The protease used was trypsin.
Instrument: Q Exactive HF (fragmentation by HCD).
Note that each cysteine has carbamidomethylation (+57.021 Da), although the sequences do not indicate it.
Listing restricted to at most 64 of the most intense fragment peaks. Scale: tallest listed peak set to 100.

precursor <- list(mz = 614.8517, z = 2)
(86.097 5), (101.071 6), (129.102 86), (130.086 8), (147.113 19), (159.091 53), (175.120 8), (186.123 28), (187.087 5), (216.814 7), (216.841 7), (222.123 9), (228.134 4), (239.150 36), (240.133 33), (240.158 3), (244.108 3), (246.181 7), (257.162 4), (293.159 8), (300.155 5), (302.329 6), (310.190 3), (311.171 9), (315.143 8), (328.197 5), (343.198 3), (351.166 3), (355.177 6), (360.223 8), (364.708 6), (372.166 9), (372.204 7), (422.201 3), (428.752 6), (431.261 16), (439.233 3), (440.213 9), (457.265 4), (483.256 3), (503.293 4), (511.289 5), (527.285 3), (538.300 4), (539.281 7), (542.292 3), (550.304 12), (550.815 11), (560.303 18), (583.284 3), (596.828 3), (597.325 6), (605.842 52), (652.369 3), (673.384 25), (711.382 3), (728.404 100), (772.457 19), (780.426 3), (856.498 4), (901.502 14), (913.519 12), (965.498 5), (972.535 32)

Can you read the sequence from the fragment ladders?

The precursor ion at m/z 614.8517 carries charge 2+, so its neutral mass is 1227.689 Da.

The y-ion series, read from the C-terminus, with a start of 19.018 (water plus a proton):
y1 147.113: +128.095 = K
y2 246.181: +99.068 = V
y3 360.223: +114.042 = N
y4 431.261: +71.038 = A
y5 560.303: +129.042 = E
y6 673.384: +113.081 = L/I
y7 772.457: +99.073 = V
y8 901.502: +129.045 = E
y9 972.535: +71.033 = A
What is left from the last y ion to MH+: 256.16 = a gap, perhaps K + Q

Reading from the N-terminal end, the b series starts at a proton (1.007):
b2 257.162: +256.155 = a gap, perhaps K + Q
b3 328.197: +71.035 = A

Partial sequence: [256.155]AEVLEANVK. Leu and Ile weigh the same, so both are written L.

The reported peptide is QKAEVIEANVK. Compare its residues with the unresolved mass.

The gap of 256.155 is QK, calculated 256.154.
Whole peptide: calculated 1227.682 Da, measured 1227.689.

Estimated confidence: fairly high
Fragment assignments: 86.097 [L/I immonium]; 101.071 [a1]; 129.102 [y1-18]; 130.086 [y1-17]; 147.113 [y1]; 239.150 [b2-18]; 240.133 [b2-17]; 246.181 [y2]; 257.162 [b2]; 300.155 [internal AEV]; 310.190 [b3-18]; 311.171 [b3-17]; 328.197 [b3]; 343.198 [y3-17]; 360.223 [y3]; 431.261 [y4]; 439.233 [b4-18]; 440.213 [b4-17]; 483.256 [b9-18^2]; 538.300 [b5-18]; 539.281 [b5-17]; 542.292 [y5-18]; 550.815 [y10^2]; 560.303 [y5]; 605.842 [precursor-18^2]; 652.369 [b6-17]; 673.384 [y6]; 772.457 [y7]; 780.426 [b7-18]; 901.502 [y8]; 965.498 [b9-18]; 972.535 [y9]
Apparently also in the isolation window: GAWGKPQGTVAR (2+, m/z 614.33): 175.120 [y1]; 315.143 [b3]; 372.166 [b4]; 503.293 [y5]; 728.404 [y7]; 856.498 [y8]; 913.519 [y9]